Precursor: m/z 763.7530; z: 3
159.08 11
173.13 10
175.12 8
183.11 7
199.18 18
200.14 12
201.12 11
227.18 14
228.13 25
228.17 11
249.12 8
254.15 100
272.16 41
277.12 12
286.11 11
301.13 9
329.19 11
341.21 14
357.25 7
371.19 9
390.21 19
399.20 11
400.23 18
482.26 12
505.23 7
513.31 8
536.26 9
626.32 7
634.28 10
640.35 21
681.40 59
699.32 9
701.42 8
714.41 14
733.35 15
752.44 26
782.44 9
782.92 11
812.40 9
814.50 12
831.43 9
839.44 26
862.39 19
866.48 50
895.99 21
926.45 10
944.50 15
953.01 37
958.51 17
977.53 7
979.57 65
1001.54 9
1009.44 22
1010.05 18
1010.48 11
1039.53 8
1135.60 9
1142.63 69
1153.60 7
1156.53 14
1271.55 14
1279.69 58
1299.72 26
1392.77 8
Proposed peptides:
  ASLLNLNGNIHYLNAPAIAGPR	99%
Chemical formula: C102H165N31O29
Monoisotopic mass: 2288.2389 Da
Precursor mass error: -0.8 ppm
Matched intensity: 67%
Bonds covered: 16 of 21
Source protein: Uncharacterized protein (SPO1412a, V5UZ14)
Location: 5-26
Species: Ruegeria pomeroyi
Order taken from the database: A1-S2, N7-N9, P16-A17, G20-P21
Labelled peaks: 159.08 b2, 173.13 int SL-CO, 175.12 y1, 183.11 int SL-H2O, 199.18 int LL-CO, 200.14 int LN-CO, 201.12 int SL, 227.18 int LL, 228.13 int LN, 254.15 b3-H2O, 272.16 b3, 286.11 int NGN, 301.13 int HY, 329.19 y3, 399.20 int NLNG, 400.23 y4, 482.26 b5-NH3, 513.31 y5, 640.35 y12++, 681.40 y7, 752.44 y8, 839.44 y16++, 866.48 y9, 895.99 y17++, 944.50 y18-NH3++, 953.01 y18++, 979.57 y10, 1142.63 y11, 1279.69 y12, 1392.77 y13

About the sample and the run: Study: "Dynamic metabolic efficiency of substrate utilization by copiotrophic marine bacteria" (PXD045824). The study covers Alteromonas macleodii and Ruegeria pomeroyi DSS-3. The sample was digested using trypsin. Spectra from Orbitrap Fusion.